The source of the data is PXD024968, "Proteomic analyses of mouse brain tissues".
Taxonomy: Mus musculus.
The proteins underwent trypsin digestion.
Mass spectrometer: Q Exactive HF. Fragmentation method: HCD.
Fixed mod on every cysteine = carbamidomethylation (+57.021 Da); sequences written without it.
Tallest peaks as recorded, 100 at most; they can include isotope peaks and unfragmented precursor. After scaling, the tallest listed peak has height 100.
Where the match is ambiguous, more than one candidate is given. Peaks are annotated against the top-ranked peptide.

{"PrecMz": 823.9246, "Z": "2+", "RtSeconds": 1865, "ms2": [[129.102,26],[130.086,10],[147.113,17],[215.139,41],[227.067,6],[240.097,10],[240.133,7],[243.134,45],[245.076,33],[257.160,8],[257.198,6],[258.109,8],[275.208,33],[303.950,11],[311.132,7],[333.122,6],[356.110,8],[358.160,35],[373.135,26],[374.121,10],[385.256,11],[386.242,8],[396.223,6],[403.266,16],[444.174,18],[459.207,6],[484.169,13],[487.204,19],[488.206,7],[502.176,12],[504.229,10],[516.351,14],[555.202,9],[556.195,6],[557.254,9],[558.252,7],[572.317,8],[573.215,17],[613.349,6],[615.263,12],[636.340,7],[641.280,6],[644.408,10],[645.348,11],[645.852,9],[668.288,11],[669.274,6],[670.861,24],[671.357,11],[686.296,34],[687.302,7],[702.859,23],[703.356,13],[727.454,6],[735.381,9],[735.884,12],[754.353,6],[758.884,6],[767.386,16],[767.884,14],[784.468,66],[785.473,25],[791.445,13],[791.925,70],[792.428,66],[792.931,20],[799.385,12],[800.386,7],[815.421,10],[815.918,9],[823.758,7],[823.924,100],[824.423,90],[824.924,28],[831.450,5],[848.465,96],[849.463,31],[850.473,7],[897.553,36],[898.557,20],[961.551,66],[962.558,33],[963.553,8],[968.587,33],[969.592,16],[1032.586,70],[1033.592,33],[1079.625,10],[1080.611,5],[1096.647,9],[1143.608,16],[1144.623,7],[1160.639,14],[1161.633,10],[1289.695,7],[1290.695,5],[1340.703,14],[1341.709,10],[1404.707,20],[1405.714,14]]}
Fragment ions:
147.113  y1
275.208  y2
403.266  y3
516.351  y4
644.408  y5
791.445  y6
848.465  y7
961.551  y8
1032.586  y9
1160.639  y10
1289.695  y11
645.348  y11^2
1404.707  y12
702.859  y12^2
767.386  y13^2
243.134  b2
358.160  b3
487.204  b4
615.263  b5
686.296  b6
799.385  b7
129.102  y1-H2O
130.086  y1-NH3
257.198  y2-H2O
385.256  y3-H2O
386.242  y3-NH3
784.468  y7-CH4SO
897.553  y8-CH4SO
968.587  y9-CH4SO
1096.647  y10-CH4SO
1143.608  y10-NH3
572.317  y10-NH3^2
613.349  y11-CH4SO^2
636.340  y11-H2O^2
670.861  y12-CH4SO^2
735.381  y13-CH4SO^2
668.288  b6-H2O
669.274  b6-NH3
215.139  a2
459.207  a4
791.925  precursor-CH4SO^2
823.924  precursor^2
227.067  internal ED-H2O
240.097  internal EQ-H2O
245.076  internal ED
257.160  internal QK
258.109  internal EQ
333.122  internal GM(+15.99)Q
356.110  internal EDE-H2O
373.135  internal DEQ
374.121  internal EDE
444.174  internal DEQA
502.176  internal EDEQ
488.206  b4 iso1
645.852  y11^2 iso1
671.357  y12-CH4SO^2 iso1
687.302  b6 iso1
703.356  y12^2 iso1
735.884  y13-CH4SO^2 iso1
767.884  y13^2 iso1
785.473  y7-CH4SO iso1
792.428  precursor-CH4SO^2 iso1
792.931  precursor-CH4SO^2 iso2
800.386  b7 iso1
824.423  precursor^2 iso1
824.924  precursor^2 iso2
849.463  y7 iso1
850.473  y7 iso2
898.557  y8-CH4SO iso1
962.558  y8 iso1
963.553  y8 iso2
969.592  y9-CH4SO iso1
1033.592  y9 iso1
1161.633  y10 iso1
1290.695  y11 iso1
1405.714  y12 iso1
Candidates: {"IEDEQALGM(+15.99)QLQKK": "99%"}
Mods: oxidation on M9
Precursor mass error: +0.1 ppm
Matched intensity: 89%
Bonds covered: 13 of 13
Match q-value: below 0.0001